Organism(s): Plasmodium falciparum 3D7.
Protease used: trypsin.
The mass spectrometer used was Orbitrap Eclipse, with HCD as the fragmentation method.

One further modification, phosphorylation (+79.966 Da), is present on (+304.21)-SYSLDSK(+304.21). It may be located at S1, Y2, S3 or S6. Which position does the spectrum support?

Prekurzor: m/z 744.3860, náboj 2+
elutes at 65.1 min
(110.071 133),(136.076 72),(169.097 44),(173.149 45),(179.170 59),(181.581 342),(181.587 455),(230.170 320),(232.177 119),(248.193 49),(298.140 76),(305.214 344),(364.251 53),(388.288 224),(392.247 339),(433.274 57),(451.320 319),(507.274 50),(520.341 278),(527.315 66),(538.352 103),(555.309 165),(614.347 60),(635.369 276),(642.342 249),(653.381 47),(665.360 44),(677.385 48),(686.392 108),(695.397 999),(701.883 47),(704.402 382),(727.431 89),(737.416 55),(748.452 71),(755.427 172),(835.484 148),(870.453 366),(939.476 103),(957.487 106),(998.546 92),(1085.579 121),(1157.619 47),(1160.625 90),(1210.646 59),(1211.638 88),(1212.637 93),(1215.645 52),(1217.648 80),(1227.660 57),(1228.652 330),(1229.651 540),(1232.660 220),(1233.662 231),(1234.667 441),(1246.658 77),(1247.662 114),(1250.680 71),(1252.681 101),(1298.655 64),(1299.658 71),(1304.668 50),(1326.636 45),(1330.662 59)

The modification is assigned to S6: (+304.21)-SYSLDS(+79.97)K(+304.21). The modification must be on S6, not on S3, to fit b(3)+ at 642.342, b(4)+ at 755.427 and b(5)+ at 870.453. Ion evidence (b(3)+ at 642.342, b(4)+ at 755.427 and b(5)+ at 870.453) fits S6, not Y2. S6 accounts for b(1)+ at 392.247, b(3)+ at 642.342 and b(5)+ at 870.453, which S1 cannot do.

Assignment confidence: 99%
Annotation:
m/z 136.076: imm Y
m/z 305.214: tag ion
m/z 364.251: a(1)+
m/z 392.247: b(1)+
m/z 451.320: y(1)+
m/z 520.341: y(2)-H3PO4+
m/z 527.315: a(2)+
m/z 555.309: b(2)+
m/z 614.347: a(3)+
m/z 635.369: y(3)-H3PO4+
m/z 642.342: b(3)+
m/z 695.397: parent-H3PO4++
m/z 727.431: a(4)+
m/z 737.416: b(4)-H2O+
m/z 748.452: y(4)-H3PO4+
m/z 755.427: b(4)+
m/z 835.484: y(5)-H3PO4+
m/z 870.453: b(5)+
m/z 939.476: b(6)-H3PO4+
m/z 998.546: y(6)-H3PO4+